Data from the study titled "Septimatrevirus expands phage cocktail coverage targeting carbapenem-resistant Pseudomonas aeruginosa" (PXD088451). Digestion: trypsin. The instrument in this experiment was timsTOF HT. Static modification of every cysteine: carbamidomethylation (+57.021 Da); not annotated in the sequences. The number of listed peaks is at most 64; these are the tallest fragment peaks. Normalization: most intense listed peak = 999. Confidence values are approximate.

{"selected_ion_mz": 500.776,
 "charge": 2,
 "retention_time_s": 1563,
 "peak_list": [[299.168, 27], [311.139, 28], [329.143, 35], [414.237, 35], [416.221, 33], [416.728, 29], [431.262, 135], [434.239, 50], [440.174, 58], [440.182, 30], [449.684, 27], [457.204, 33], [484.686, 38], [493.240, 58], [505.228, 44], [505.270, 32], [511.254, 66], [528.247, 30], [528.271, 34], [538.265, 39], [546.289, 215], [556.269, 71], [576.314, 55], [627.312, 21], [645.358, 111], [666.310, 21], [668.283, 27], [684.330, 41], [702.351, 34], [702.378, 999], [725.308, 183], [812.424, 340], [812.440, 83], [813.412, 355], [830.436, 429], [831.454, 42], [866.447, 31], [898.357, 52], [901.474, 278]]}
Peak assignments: 702.38: y7 | 830.44: y8 | 813.41: y8-NH3 | 812.42: y8-H2O | 901.47: y9 | 546.29: y5 | 431.26: y4 | 645.36: y6 | 414.24: y4-NH3 | 329.14: internal-GVDG | 299.17: b3 | 627.31: b7
ID: VAQGVDGVQK
Certainty: 0.99
Runners-up: none
Modifications: none | Elemental formula: C42H73N13O15 | Explained intensity: 70% | Order not shown by the fragments: V8-K10